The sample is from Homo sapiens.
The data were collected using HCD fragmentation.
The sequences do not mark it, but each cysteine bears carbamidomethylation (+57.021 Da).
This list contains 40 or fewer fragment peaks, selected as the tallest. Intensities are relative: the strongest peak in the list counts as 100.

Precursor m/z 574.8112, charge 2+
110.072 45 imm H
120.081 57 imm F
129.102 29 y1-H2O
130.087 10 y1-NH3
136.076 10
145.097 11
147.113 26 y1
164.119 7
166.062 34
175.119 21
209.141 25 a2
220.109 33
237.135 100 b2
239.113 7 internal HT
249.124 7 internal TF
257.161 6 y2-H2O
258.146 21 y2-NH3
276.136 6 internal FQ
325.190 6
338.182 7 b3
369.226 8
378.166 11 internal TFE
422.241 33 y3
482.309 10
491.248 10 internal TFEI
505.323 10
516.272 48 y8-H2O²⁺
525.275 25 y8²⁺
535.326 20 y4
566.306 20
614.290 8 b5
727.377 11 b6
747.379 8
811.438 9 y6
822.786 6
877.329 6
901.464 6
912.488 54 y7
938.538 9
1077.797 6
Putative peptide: VHTFEIFQK
How sure: 0.99
PTMs: none | Theoretical neutral mass: 1147.6026 Da | Mass error: +4.6 ppm | From protein: Transmembrane and coiled-coil domain-containing protein 3 (TMCO3, Q6UWJ1) | Protein positions: 93-101 | Observed mass: 1147.608 Da